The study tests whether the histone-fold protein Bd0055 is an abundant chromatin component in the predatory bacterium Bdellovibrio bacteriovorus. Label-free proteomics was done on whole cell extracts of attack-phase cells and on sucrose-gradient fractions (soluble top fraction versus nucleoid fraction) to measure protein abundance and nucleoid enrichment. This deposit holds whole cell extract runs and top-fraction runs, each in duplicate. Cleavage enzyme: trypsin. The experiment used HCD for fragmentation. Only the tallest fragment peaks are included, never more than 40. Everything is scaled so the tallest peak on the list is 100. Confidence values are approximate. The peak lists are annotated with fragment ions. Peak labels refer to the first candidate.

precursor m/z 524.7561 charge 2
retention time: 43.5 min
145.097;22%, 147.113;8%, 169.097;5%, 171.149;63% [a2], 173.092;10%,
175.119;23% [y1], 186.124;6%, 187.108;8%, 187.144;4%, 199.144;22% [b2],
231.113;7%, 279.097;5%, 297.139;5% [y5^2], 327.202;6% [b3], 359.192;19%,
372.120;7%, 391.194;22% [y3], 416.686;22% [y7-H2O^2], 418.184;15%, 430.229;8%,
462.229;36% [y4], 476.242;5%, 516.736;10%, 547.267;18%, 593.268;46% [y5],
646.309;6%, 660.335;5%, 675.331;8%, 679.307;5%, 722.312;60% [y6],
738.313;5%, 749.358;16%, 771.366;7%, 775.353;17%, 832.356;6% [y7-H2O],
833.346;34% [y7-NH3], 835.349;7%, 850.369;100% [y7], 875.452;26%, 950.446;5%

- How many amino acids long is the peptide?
  The peptide is 9 residues long.

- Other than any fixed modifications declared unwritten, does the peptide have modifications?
  None to report.

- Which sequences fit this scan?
  VVQEMASER
Conf.: 99%

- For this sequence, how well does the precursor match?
  The mass error is -4.0 ppm, as the calculated m/z is 524.7582.

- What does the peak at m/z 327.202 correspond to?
  The peak at m/z 327.202 is assigned to b3, which represents the first 3 residues (VVQ), charge 1+.

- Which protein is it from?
  Shikimate synthase (B9G79_02040, A0A1Z3N4N3, Bdellovibrio bacteriovorus), residues 220 to 228.